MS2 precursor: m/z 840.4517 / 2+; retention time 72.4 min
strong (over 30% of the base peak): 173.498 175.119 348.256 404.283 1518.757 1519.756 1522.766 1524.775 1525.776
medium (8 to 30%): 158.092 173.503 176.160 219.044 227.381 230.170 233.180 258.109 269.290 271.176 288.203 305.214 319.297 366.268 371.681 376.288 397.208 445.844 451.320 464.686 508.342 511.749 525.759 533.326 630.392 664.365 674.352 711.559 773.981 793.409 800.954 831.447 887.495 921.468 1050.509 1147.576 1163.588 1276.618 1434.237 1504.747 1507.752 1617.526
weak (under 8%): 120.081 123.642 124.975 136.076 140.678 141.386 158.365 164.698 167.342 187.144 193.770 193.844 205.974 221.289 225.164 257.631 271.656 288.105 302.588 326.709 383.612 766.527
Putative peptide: [TMTpro]-VEMEQELQTLR [secure]
Mass error: +0.2 ppm
Matched intensity: 31%
Bond coverage: 9 of 10
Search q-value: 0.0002
Protein's organism: Rattus norvegicus
Neutral mass: 1678.889 Da
Order not shown by the fragments: Q8-T9
Explained peaks:
158.092,y1-NH3+
175.119,y1+
271.176,y2-NH3+
288.203,y2+
305.214,cleaved tag
376.288,a1+
404.283,b1+
533.326,b2+
630.392,y5+
664.365,b3+
793.409,b4+
831.447,p-H2O++
887.495,y7+
921.468,b5+
1050.509,b6+
1147.576,y9+
1163.588,b7+
1276.618,y10+

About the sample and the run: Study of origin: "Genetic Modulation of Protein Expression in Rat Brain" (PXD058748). Taxon: Rattus norvegicus. Conditions of this sample: material: whole brain. Peptides were produced with trypsin as the protease. Fragmentation by HCD; spectra measured on Orbitrap Fusion.